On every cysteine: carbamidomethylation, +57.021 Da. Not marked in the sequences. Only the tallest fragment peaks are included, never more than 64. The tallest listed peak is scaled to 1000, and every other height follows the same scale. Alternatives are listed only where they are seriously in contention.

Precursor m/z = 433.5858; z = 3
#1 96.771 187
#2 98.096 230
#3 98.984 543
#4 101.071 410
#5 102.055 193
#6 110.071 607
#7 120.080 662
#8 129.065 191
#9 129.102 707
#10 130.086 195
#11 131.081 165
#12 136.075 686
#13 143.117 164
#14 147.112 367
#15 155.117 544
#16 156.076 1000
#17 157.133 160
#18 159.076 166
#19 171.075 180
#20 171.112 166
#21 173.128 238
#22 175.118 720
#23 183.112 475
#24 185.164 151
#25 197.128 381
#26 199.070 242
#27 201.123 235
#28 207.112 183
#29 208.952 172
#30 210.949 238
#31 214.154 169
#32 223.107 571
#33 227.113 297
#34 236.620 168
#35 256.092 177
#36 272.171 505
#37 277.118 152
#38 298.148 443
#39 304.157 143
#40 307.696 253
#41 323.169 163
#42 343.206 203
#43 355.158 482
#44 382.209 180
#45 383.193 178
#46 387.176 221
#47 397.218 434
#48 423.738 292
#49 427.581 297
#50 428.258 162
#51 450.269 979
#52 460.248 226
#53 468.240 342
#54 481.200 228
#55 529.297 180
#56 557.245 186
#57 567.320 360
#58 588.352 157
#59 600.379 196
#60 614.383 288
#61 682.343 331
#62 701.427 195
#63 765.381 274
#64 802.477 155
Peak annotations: 175.12 -> y1; 272.17 -> y2; 600.38 -> y5; 701.43 -> y6; 802.48 -> y7; 450.27 -> y8++; 529.30 -> y10++; 382.21 -> b4-H2O; 383.19 -> b4-NH3; 682.34 -> b7-NH3; 101.07 -> a1; 214.15 -> a2; 427.58 -> precursor-H2O+++
Peptide candidates: {"QLSAPTTSLKPR": 0.99}
PTMs: none
Mass error: +0.1 ppm
Explained intensity: 22%
Backbone bonds with an ion: 7 of 11
Precursor neutral mass: 1297.736 Da

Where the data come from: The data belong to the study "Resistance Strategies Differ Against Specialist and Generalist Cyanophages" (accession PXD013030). Sample details: organism: Synechococcus; treatment: cyanophage infection. enzyme=trypsin. Instrument and fragmentation method: Q Exactive, HCD.